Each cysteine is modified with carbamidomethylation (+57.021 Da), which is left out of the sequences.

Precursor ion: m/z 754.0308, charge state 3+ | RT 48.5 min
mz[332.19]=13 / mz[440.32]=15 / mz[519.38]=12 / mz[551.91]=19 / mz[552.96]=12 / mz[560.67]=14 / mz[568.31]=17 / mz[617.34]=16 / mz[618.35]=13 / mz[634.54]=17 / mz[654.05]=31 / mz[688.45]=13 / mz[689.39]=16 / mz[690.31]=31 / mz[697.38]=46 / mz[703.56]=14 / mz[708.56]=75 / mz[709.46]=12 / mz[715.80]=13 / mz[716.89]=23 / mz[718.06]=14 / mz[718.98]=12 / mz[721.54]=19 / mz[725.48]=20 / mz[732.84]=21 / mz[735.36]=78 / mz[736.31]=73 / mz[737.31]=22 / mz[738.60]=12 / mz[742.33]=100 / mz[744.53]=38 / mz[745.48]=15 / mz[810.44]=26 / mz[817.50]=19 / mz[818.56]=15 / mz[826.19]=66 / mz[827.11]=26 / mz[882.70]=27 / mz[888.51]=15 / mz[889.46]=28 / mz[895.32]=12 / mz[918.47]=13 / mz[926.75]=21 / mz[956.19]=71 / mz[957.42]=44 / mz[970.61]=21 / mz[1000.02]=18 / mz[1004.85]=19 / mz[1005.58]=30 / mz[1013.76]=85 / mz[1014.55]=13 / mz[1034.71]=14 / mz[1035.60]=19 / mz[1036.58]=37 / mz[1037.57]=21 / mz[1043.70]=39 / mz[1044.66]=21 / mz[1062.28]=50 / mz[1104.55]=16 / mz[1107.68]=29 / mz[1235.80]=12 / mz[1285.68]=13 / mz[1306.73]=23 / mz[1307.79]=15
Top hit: HPDFLSGEATTFFIEQHQR
ID confidence: firm
Modified residues: none
Calculated mass: 2259.0709 Da
Error: -0.1 ppm
Taxon: Chlamydomonas reinhardtii
Neutral mass: 2259.071 Da
Residues whose order the peaks leave open: S6-E8, I14-E15, H17-Q18
Explained peaks:
mz[332.19]=13 <b3-H2O> / mz[440.32]=15 <y3> / mz[519.38]=12 <b10-H2O^2+> / mz[551.91]=19 <unassigned> / mz[552.96]=12 <unassigned> / mz[560.67]=14 <unassigned> / mz[568.31]=17 <y4> / mz[617.34]=16 <unassigned> / mz[618.35]=13 <unassigned> / mz[634.54]=17 <unassigned> / mz[654.05]=31 <y10^2+> / mz[688.45]=13 <unassigned> / mz[689.39]=16 <y11^2+> / mz[690.31]=31 <unassigned> / mz[697.38]=46 <y5 or b6> / mz[703.56]=14 <unassigned> / mz[708.56]=75 <y18^3+> / mz[709.46]=12 <unassigned> / mz[715.80]=13 <unassigned> / mz[716.89]=23 <b13-H2O^2+> / mz[718.06]=14 <unassigned> / mz[718.98]=12 <unassigned> / mz[721.54]=19 <unassigned> / mz[725.48]=20 <unassigned> / mz[732.84]=21 <unassigned> / mz[735.36]=78 <unassigned> / mz[736.31]=73 <unassigned> / mz[737.31]=22 <unassigned> / mz[738.60]=12 <unassigned> / mz[742.33]=100 <unassigned> / mz[744.53]=38 <unassigned> / mz[745.48]=15 <unassigned> / mz[810.44]=26 <y6> / mz[817.50]=19 <unassigned> / mz[818.56]=15 <unassigned> / mz[826.19]=66 <y14^2+> / mz[827.11]=26 <unassigned> / mz[882.70]=27 <y15^2+> / mz[888.51]=15 <unassigned> / mz[889.46]=28 <unassigned> / mz[895.32]=12 <unassigned> / mz[918.47]=13 <unassigned> / mz[926.75]=21 <unassigned> / mz[956.19]=71 <y16^2+> / mz[957.42]=44 <unassigned> / mz[970.61]=21 <b17-H2O^2+> / mz[1000.02]=18 <unassigned> / mz[1004.85]=19 <unassigned> / mz[1005.58]=30 <unassigned> / mz[1013.76]=85 <y17^2+> / mz[1014.55]=13 <unassigned> / mz[1034.71]=14 <b18-H2O^2+> / mz[1035.60]=19 <unassigned> / mz[1036.58]=37 <unassigned> / mz[1037.57]=21 <unassigned> / mz[1043.70]=39 <b18^2+> / mz[1044.66]=21 <unassigned> / mz[1062.28]=50 <y18^2+> / mz[1104.55]=16 <y8> / mz[1107.68]=29 <unassigned> / mz[1235.80]=12 <unassigned> / mz[1285.68]=13 <unassigned> / mz[1306.73]=23 <y10> / mz[1307.79]=15 <y10 13C>

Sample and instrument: Sample origin: Chlamydomonas reinhardtii. Protease: trypsin. Fragmentation: CID. Expect fragment mass errors of up to 0.5 m/z.